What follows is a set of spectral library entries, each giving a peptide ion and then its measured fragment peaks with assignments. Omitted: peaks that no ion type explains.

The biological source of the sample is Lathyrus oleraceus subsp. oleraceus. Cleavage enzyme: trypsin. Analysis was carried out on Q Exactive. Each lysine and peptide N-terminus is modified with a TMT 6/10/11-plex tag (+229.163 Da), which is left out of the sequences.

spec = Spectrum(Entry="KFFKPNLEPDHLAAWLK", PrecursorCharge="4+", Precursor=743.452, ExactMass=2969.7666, peakList=[
    (110.072,29,"immonium H"),
    (120.081,3,"immonium F"),
    (159.092,5,"immonium W"),
    (185.128,1,"int. LA"),
    (212.103,2,"int. PN"),
    (213.087,1,"int. PD"),
    (230.170,25,"intact tag"),
    (251.150,1,"int. HL"),
    (325.187,1,"int. PNL"),
    (350.145,4,"int. PDH"),
    (376.275,24,"y1"),
    (454.230,2,"int. PNLE"),
    (489.360,19,"y2"),
    (559.431,2,"a1"),
    (587.428,4,"b1"),
    (635.380,3,"b10(3+)"),
    (675.441,12,"y3"),
    (746.476,13,"y4"),
    (817.513,17,"y5"),
    (881.562,2,"b3"),
    (930.595,3,"y6"),
    (1021.099,2,"b11(2+)"),
    (1210.826,5,"a4"),
    (1238.819,18,"b4"),
    (1421.922,4,"a6"),
    (1449.918,21,"b6"),
    (1535.016,15,"a7"),
    (1563.002,14,"b7"),
    (1664.052,19,"a8"),
    (1692.043,63,"b8"),
    (1789.094,2,"b9"),
    (1887.097,6,"b10-NH3"),
    (1904.123,100,"b10"),
    (2013.190,20,"a11"),
    (2041.181,14,"b11")
])
Reliability: high